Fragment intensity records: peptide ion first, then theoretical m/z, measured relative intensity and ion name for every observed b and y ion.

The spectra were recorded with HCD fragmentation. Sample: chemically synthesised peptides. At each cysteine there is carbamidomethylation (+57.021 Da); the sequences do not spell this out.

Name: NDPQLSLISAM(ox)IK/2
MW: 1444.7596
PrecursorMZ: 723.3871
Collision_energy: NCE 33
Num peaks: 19
147.113 15 y1
230.077 25 b2
260.197 13 y2
327.130 20 b3
407.232 18 y3
455.188 19 b4
478.269 18 y4
560.326 2 y10++
565.301 64 y5
608.852 86 y11++
655.305 6 b6
678.385 47 y6
768.389 2 b7
791.470 31 y7
878.502 100 y8
881.473 2 b8
991.586 69 y9
1119.644 12 y10
1216.697 16 y11

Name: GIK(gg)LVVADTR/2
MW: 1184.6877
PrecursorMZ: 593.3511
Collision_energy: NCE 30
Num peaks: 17
171.113 4 b2
175.119 3 y1
276.167 67 y2
391.194 8 y3
413.251 45 b3
462.231 24 y4
508.298 54 y8++
526.335 17 b4
561.299 57 y5
564.840 5 y9++
625.403 14 b5
660.367 85 y6
724.472 6 b6
773.452 100 y7
795.509 2 b7
910.536 3 b8
1015.589 23 y8

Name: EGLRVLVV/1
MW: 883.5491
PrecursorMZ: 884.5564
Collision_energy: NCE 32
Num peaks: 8
300.155 9 b3
456.257 54 b4
555.325 11 b5
585.408 6 y5
668.409 21 b6
698.492 4 y6
755.514 100 y7
767.477 62 b7